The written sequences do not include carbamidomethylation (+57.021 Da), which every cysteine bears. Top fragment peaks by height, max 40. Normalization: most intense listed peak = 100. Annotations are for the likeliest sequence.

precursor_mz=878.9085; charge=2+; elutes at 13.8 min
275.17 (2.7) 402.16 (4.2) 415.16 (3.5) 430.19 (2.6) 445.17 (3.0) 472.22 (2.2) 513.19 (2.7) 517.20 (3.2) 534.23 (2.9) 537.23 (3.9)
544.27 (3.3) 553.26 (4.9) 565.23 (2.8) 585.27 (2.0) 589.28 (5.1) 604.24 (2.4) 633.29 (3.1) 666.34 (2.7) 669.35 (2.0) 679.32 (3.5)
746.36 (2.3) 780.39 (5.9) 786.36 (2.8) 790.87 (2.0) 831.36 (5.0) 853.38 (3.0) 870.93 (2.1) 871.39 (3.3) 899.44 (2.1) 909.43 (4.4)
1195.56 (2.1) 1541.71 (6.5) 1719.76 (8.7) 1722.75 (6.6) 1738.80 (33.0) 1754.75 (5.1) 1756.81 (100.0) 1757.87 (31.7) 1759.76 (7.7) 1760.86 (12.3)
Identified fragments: y4 at 553.26, y5 +I at 666.34, y6 +N at 780.39, y7 +E at 909.43, y13 at 1541.71, b5 at 534.23, b5-NH3 at 517.20, b6-NH3 at 604.24, b8-NH3 at 831.36, parent at 1756.81
Peptide candidates:
  QSFNGSNLENINYEK (0.90)
Mods: none | Error: -2.2 ppm | Backbone bonds with an ion: 6 of 14 | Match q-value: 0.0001 | Source protein: Cell morphogenesis protein PAG1 (TAO3, P40468) | Species: Saccharomyces cerevisiae

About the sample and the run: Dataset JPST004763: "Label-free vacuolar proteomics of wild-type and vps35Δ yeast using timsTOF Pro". The sample was sourced from Saccharomyces cerevisiae. Vacuoles were isolated from wild-type and vps35 deletion Saccharomyces cerevisiae grown to stationary phase and analysed by label-free proteomics. The aim was to identify retromer cargoes that accumulate in vacuoles when the retromer subunit Vps35 is missing. Isolated vacuoles digested with the iST kit; label-free DDA-PASEF on a timsTOF Pro; searched against UniProt yeast with PEAKS Studio X at 1% FDR. The sample: strain: BY4741; material: isolated vacuoles; genotype: vps35 deletion; time: stationary phase. Peptides were generated by digestion with trypsin. What were the spectra measured on? timsTOF Pro.